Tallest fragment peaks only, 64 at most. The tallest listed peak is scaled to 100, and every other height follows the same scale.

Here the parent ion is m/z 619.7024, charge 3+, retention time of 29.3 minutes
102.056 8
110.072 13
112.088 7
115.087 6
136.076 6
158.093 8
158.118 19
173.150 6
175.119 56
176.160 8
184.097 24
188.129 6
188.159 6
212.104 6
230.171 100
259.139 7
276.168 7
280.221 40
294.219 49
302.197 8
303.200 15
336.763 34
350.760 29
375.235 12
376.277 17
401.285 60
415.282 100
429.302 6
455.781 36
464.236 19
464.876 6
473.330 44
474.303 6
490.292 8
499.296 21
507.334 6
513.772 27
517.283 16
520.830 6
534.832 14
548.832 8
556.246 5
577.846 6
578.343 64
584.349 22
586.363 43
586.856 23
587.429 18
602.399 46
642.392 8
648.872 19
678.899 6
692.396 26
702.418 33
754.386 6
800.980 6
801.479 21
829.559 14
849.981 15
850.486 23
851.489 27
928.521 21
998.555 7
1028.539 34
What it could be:
1. [+229.1629]-K[+229.1629]LEPNDK[+100.0160]VVTR, probable
Modifications: a TMT 6/10/11-plex tag on the N-terminus, a TMT 6/10/11-plex tag on K1 and succinylation on K7; Share of listed intensity explained: 43%; Bond coverage: 9 of 10; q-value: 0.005; Taxon: Mus musculus; Measured neutral mass: 1856.085 Da; Order taken from the database: P4-N5
Matched peaks:
| m/z | ion |
|---|---|
| 175.12 | y1 |
| 276.17 | y2 |
| 375.24 | y3 |
| 474.30 | y4 |
| 702.42 | y5 |
| 1028.54 | y8 |
| 587.43 | b1 |
| 294.22 | b1^2 |
| 350.76 | b2^2 |
| 829.56 | b3 |
| 415.28 | b3^2 |
| 520.83 | b5^2 |
| 578.34 | b6^2 |
| 692.40 | b7^2 |
| 158.09 | y1-NH3 |
| 259.14 | y2-NH3 |
| 102.06 | imm(E) |
| 112.09 | imm(R-NH3) |
| 230.17 | cleaved tag |

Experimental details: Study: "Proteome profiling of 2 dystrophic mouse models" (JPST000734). Organism: Mus musculus. Sample details: strain: C57BL/6 background; material: tibialis anterior muscle; health: mixed: healthy and Duchenne muscular dystrophy models; time: 80 weeks of age; multiplexed genotypes: wild type, mdx, mdx52 (3 mice each); fraction: IEF fraction 67. Protein cleavage by trypsin. Spectra from Q Exactive, fragmentation method HCD.